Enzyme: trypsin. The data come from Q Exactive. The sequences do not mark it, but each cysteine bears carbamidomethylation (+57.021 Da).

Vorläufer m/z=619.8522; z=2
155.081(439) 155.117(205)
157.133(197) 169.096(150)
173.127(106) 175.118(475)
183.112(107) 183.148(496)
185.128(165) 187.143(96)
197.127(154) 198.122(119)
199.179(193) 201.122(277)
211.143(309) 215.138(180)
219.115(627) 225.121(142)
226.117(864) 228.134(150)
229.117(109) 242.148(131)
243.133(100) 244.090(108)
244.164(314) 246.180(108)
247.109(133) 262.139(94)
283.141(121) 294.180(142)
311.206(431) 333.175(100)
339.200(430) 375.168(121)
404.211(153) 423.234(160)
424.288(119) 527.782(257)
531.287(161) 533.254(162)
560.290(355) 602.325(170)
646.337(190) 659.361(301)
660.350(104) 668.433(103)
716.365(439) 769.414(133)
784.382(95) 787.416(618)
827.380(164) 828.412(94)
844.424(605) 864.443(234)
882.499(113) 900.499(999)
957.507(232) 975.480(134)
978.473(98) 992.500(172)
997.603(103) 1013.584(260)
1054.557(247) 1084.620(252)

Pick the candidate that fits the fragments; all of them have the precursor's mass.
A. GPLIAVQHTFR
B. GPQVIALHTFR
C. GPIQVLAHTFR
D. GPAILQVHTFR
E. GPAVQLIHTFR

The answer is D.

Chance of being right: 99%
Annotated peaks: b(2)+ = 155.081 | y(1)+ = 175.118 | a(3)+ = 198.122 | b(3)+ = 226.117 | a(4)+ = 311.206 | b(4)+ = 339.200 | y(3)+ = 423.234 | y(4)+ = 560.290 | y(5)+ = 659.361 | y(6)+ = 787.416 | y(7)+ = 900.499 | y(8)+ = 1013.584 | y(9)+ = 1084.620